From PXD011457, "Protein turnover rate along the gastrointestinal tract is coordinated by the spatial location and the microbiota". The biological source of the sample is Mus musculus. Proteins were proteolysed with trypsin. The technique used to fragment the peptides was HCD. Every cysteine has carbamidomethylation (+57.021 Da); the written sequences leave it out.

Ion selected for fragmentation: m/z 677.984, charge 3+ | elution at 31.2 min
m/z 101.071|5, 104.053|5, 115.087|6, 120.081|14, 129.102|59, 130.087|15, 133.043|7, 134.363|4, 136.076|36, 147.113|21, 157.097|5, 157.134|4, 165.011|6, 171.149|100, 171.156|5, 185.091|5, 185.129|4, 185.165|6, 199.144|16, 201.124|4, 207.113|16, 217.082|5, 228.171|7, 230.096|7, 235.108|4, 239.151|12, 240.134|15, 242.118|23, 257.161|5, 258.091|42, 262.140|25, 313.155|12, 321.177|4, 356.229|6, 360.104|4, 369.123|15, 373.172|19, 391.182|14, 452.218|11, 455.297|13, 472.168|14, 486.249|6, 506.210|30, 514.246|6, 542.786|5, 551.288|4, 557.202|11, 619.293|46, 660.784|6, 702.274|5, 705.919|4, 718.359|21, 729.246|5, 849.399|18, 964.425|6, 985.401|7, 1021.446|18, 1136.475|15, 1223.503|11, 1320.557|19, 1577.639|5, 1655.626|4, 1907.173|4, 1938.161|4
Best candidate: VVKQPCPSDGDMVIDEDK, probability 0.99
Mods: only the fixed ones; Molecular formula: C84H138N22O32S2; Monoisotopic mass: 2030.9289 Da; Bonds covered: 14 of 17; Precursor neutral mass: 2030.930 Da
Explained peaks: 147.11: y1, 262.14: y2, 391.18: y3, 506.21: y4, 619.29: y5, 718.36: y6, 849.40: y7, 964.43: y8, 1021.45: y9, 1136.48: y10, 1223.50: y11, 1320.56: y12, 660.78: y12^2+, 1577.64: y14, 199.14: b2, 455.30: b4, 129.10: y1-H2O, 130.09: y1-NH3, 373.17: y3-H2O, 171.15: a2, 157.10: internal-PS-CO, 185.09: internal-PS, 228.17: internal-VK, 230.10: internal-PC-CO, 257.16: internal-KQ, 258.09: internal-PC, 356.23: internal-VKQ, 360.10: internal-DED, 472.17: internal-PSDGD, 514.25: internal-KQPC, 557.20: internal-PCPSD, 101.07: Q immonium, 104.05: M immonium, 133.04: C(cam) immonium